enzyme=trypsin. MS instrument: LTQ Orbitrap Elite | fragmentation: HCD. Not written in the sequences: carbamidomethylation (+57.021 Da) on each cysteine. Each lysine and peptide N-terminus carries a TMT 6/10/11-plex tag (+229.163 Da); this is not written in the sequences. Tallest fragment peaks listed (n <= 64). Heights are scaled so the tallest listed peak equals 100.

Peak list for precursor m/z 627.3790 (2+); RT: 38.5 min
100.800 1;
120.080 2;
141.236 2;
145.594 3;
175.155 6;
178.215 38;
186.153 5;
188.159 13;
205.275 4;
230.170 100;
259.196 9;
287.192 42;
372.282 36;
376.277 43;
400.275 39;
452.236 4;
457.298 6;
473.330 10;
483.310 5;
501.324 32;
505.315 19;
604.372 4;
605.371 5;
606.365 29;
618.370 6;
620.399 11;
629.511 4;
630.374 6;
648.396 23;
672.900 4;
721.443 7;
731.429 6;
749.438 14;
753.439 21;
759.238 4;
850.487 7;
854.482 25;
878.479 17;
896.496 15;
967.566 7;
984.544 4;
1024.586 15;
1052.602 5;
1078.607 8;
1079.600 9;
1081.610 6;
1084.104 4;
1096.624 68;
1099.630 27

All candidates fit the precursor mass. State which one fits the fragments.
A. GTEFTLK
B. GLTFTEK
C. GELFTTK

The peptide is GLTFTEK (B).

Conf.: secure, 99%
Ions assigned: 230.17 [intact tag]; 376.28 [y1]; 287.19 [b1]; 400.28 [b2]; 372.28 [a2]; 501.32 [b3]; 606.37 [y3]; 854.48 [y5]; 648.40 [b4]; 753.44 [y4]; 505.32 [y2]; 878.48 [b6]; 749.44 [b5]; 620.40 [a4]; 473.33 [a3]; 259.20 [a1]; 721.44 [a5]; 850.49 [a6]; 967.57 [y6]; 630.37 [b4-H2O]; 731.43 [b5-H2O]; 618.37 [precursor-H2O^2+]; 483.31 [b3-H2O]; 120.08 [immonium F]